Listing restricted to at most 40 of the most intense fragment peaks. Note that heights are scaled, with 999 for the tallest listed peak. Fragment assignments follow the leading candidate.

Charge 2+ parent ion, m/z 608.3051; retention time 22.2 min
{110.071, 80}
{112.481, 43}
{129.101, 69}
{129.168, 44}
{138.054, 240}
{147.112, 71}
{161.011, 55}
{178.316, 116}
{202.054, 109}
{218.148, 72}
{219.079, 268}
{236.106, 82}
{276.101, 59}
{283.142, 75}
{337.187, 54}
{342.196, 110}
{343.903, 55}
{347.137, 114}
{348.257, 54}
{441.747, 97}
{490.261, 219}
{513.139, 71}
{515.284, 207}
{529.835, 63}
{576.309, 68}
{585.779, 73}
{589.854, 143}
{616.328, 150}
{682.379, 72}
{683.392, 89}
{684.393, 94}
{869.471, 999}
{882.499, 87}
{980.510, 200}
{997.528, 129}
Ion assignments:
147.112  y1
218.148  y2
515.284  y5
616.328  y6
869.471  y9
997.528  y10
219.079  b2
347.137  b3
129.101  y1-18
980.510  y10-17
490.261  y10-18(2+)
283.142  b3-64
576.309  p-64(2+)
276.101  int M(+15.99)Q
Likeliest peptide: AM(+15.99)QPGVTPAEAK (confidence 99%)
PTMs: oxidation on M2
Chemical formula: C51H86N14O18S
Monoisotopic mass: 1214.5965 Da
Share of listed intensity explained: 60%
Observed mass: 1214.596 Da
Residues the ladder does not order: A1-M2, P4-V6, P8-E10

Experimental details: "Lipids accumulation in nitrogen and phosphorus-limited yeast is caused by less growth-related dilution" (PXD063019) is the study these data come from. Organisms in this study: Yarrowia lipolytica and Rhodotorula toruloides. The study tests whether lipid accumulation in nitrogen- or phosphorus-limited oleaginous yeasts comes from higher lipid biosynthetic flux or from less dilution by growth, using 13C-glucose tracing and quantitative proteomics in Rhodotorula toruloides and Yarrowia lipolytica. These runs are label-free, absolute-quantification proteomics of R. toruloides lysate spiked with the UPS2 standard and fractionated by reverse-phase HPLC. The sample: strain: IFO0880; material: cells; method: label-free data-dependent acquisition, Orbitrap Fusion Lumos. Peptides were produced with trypsin as the protease. Fragmentation was carried out by HCD.